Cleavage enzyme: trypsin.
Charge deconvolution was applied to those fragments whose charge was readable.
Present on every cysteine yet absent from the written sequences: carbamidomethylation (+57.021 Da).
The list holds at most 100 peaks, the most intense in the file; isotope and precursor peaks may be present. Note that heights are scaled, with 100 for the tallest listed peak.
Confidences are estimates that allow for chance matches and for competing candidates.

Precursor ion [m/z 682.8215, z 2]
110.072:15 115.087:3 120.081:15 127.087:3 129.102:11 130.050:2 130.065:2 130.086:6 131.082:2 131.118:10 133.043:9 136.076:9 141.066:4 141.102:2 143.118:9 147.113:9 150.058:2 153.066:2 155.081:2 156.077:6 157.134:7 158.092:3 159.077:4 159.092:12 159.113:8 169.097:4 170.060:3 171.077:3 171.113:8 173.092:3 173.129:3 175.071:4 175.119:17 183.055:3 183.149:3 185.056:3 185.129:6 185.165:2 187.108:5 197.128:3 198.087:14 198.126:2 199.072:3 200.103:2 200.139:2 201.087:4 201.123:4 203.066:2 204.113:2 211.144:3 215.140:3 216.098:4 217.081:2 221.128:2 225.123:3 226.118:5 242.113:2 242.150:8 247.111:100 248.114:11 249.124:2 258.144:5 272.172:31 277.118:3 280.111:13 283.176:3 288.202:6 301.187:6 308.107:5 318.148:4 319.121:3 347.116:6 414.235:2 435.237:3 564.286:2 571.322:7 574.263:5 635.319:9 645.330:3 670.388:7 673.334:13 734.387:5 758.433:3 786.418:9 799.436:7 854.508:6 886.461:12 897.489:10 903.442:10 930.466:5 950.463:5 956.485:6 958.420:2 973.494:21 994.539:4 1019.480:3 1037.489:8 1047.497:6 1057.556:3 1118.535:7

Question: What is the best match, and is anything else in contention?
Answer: KGEVCVLTCAPM (confidence 99%)

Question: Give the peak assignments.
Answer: 133.043 [Imm-C(cam)], 150.058 [y1], 169.097 [b2-NH3], 247.111 [y2], 248.114 [y2 iso1], 318.148 [y3], 414.235 [b4], 574.263 [b5], 673.334 [b6], 786.418 [b7], 1047.497 [b9], 1118.535 [b10]

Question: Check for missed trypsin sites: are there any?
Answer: Yes; the enzyme missed 1, after K1.

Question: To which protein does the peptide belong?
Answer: peptidylprolyl isomerase (LOC118269798, A0A2H1W3B0, Spodoptera frugiperda), residues 83 to 94.

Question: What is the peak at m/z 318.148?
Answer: At m/z 318.148 the ion is y3, which denotes the last 3 residues (APM), charge 1+.